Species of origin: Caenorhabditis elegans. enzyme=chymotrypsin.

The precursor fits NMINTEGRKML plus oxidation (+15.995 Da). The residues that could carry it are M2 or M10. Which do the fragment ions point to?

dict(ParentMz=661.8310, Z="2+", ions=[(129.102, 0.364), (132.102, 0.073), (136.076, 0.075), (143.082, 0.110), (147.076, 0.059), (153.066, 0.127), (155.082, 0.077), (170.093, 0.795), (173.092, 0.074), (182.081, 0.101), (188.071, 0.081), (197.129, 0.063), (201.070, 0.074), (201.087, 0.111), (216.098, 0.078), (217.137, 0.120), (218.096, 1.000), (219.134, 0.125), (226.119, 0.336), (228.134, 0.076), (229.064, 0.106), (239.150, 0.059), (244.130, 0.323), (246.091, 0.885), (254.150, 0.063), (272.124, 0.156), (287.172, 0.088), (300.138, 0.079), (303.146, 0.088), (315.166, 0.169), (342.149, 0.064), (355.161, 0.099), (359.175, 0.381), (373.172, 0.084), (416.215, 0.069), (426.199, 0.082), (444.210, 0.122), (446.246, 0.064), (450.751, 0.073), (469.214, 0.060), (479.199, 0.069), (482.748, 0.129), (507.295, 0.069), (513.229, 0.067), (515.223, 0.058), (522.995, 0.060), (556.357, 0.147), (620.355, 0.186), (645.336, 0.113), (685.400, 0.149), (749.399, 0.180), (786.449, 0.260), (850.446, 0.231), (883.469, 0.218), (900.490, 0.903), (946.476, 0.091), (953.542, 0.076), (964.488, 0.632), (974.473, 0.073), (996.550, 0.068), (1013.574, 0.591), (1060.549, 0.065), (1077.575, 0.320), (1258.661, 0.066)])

What is seen for b2 at 246.091, b3 at 359.175 and y8 at 964.488 fits M10 and does not fit M2. Position of the modification: M10. Written out: NMINTEGRKM(ox)L.

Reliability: high, 99%
Assigned peaks: 132.102 [y1]; 218.096 [a2]; 229.064 [b2-NH3]; 246.091 [b2]; 342.149 [b3-NH3]; 359.175 [b3]; 450.751 [y8-CH4SO 2+]; 482.748 [y8 2+]; 556.357 [y5-CH4SO]; 620.355 [y5]; 685.400 [y6-CH4SO]; 749.399 [y6]; 786.449 [y7-CH4SO]; 850.446 [y7]; 900.490 [y8-CH4SO]; 946.476 [y8-H2O]; 964.488 [y8]; 1013.574 [y9-CH4SO]; 1060.549 [y9-NH3]; 1077.575 [y9]